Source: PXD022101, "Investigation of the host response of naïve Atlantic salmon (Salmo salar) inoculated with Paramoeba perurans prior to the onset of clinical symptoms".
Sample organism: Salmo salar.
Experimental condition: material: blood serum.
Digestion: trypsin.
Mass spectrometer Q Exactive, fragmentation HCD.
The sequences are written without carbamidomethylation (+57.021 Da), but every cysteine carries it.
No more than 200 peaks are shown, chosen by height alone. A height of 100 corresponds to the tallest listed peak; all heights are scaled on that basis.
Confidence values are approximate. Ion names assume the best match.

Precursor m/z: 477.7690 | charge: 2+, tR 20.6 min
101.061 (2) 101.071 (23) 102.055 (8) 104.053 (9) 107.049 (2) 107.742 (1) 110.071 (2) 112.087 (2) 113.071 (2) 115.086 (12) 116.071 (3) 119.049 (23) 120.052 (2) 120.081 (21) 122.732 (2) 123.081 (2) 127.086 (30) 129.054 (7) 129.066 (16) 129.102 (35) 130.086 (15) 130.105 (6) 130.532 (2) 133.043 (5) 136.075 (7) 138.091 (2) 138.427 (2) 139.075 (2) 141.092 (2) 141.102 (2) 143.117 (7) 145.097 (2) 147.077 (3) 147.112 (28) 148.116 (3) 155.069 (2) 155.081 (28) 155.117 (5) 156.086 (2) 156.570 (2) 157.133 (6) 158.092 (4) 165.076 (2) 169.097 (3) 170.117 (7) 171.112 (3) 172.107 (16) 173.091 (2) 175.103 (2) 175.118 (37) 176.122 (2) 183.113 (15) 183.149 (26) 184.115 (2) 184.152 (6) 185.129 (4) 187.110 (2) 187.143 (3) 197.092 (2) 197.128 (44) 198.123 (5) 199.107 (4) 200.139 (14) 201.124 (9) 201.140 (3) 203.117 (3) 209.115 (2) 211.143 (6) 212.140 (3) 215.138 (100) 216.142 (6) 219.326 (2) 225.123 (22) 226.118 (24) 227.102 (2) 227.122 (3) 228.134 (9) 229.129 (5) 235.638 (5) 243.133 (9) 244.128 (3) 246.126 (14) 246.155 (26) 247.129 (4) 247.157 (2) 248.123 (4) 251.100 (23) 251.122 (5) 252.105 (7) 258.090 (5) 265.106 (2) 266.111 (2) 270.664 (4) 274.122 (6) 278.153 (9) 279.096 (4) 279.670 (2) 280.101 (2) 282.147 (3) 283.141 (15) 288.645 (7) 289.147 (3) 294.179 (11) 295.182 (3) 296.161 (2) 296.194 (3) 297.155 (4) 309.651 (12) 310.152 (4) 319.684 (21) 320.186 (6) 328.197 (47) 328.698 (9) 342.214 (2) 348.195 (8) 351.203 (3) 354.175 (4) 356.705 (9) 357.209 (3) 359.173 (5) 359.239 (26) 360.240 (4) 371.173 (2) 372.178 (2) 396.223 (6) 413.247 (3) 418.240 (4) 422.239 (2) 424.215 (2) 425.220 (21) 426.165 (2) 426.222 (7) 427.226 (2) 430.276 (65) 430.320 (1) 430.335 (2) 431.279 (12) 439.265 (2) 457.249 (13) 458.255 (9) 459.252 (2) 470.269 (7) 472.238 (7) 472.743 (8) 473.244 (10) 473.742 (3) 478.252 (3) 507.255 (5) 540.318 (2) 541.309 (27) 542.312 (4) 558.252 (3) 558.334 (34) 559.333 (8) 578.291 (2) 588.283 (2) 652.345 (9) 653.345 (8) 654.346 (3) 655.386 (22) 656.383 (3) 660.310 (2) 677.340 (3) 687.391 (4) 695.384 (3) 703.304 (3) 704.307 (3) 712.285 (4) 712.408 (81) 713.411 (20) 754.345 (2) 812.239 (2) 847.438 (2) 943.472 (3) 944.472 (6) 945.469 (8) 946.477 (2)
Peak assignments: 101.071 imm. Q | 102.055 a1 | 112.087 imm. R-NH3 | 127.086 GP-CO internal | 143.117 IG-CO internal | 155.081 GP internal | 156.086 GP internal iso1 | 157.133 AL-CO internal | 158.092 y1-NH3 | 171.112 IG internal | 175.118 y1 | 176.122 y1 iso1 | 185.129 AL internal | 198.123 PQ-CO internal | 215.138 a2 | 216.142 a2 iso1 | 225.123 b2-H2O | 226.118 PQ internal | 227.122 PQ internal iso1 | 229.129 y2-NH3 | 243.133 b2 | 246.155 y2 | 247.157 y2 iso1 | 279.670 y5^2 | 282.147 b3-H2O | 283.141 GPQ internal | 297.155 PQA internal | 319.684 y6-NH3^2 | 320.186 y6-NH3^2 iso1 | 328.197 y6^2 | 328.698 y6^2 iso1 | 342.214 y3-NH3 | 348.195 y7-NH3^2 | 354.175 GPQA internal | 356.705 y7^2 | 357.209 y7^2 iso1 | 359.239 y3 | 360.240 y3 iso1 | 396.223 IGPQ internal | 413.247 y8^2 | 430.276 y4 | 431.279 y4 iso1 | 507.255 b5-H2O | 541.309 y5-NH3 | 542.312 y5-NH3 iso1 | 558.334 y5 | 559.333 y5 iso1 | 578.291 b6-H2O | 655.386 y6 | 656.383 y6 iso1 | 695.384 y7-NH3 | 712.408 y7 | 713.411 y7 iso1
Candidates:
  EIGPQALAR (0.99)
Modifications: none; Calculated monoisotopic mass: 953.5294 Da; Precursor mass error: -6.3 ppm; Intensity explained: 52%; Bonds covered: 8 of 8; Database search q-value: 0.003